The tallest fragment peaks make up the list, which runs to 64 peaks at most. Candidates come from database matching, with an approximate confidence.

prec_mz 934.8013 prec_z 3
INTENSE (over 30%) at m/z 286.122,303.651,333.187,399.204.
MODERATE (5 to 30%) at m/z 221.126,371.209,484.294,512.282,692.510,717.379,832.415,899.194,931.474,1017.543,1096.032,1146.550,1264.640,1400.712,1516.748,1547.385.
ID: PGMLLTGTVSSLEDHGYLVDIGVDGTR
Confidence: probable
Cleavages seen: 9 of 26
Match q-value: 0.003
Source protein: Protein RRP5 homolog (PDCD11, Q14690)
Species: Homo sapiens
Neutral mass: 2801.382 Da
Residues whose order the peaks leave open: P1-M3, T6-E13, D14-H15, G16-L18, I21-D24, G25-R27
Explained peaks: 286.122: b3 | 333.187: y3 | 399.204: b4 | 717.379: y7 | 1264.640: y12 | 484.294: a5 | 931.474: y9 | 371.209: a4 | 1516.748: y14 | 832.415: y8 | 512.282: b5

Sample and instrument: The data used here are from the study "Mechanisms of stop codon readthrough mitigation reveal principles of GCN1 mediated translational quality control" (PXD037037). Species in the dataset: Caenorhabditis elegans and Homo sapiens. Digestion: trypsin. Spectra were recorded on Q Exactive HF using HCD fragmentation.